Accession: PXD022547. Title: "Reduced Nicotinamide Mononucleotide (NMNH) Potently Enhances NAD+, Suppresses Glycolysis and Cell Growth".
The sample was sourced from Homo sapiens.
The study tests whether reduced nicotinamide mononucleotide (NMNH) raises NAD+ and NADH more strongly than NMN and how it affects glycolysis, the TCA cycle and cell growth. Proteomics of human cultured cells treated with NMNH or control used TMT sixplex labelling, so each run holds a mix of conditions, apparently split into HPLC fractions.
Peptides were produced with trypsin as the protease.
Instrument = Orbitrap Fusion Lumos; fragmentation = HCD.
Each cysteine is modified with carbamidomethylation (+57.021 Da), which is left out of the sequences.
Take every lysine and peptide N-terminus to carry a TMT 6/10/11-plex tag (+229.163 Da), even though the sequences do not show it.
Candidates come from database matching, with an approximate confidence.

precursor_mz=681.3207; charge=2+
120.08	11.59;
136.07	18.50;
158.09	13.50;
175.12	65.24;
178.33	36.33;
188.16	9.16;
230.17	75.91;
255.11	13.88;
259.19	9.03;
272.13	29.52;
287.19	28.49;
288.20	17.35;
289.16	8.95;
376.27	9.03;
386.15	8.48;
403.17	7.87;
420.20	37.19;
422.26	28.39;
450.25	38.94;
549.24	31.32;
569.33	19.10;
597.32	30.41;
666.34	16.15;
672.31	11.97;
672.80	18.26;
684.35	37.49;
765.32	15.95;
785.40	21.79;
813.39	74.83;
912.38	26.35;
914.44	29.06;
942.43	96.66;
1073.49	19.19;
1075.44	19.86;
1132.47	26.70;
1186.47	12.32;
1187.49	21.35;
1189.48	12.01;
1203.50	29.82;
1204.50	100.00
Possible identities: {"GYFSEEMNR": "99%"}
PTMs: only the fixed ones
Calculated monoisotopic mass: 1360.6284 Da
Mass error: -1.2 ppm
Explained intensity: 74%
Cleavages seen: 8 of 8
From protein: Plectin (PLEC, Q15149)
Position in protein: 3629-3637
Organism: Homo sapiens
Precursor neutral mass: 1360.627 Da
Order not fixed by the main ion series: none
Peak assignments:
120.08	imm. F
136.07	imm. Y
158.09	y1-NH3
175.12	y1
230.17	whole tag
259.19	a1
272.13	y2-NH3
287.19	b1
289.16	y2
403.17	y3-NH3
420.20	y3
422.26	a2
450.25	b2
549.24	y4
569.33	a3
597.32	b3
666.34	b4-H2O
672.31	precursor-H2O++
672.80	precursor-NH3++
684.35	b4
765.32	y6
785.40	a5
813.39	b5
912.38	y7
914.44	a6
942.43	b6
1073.49	b7
1075.44	y8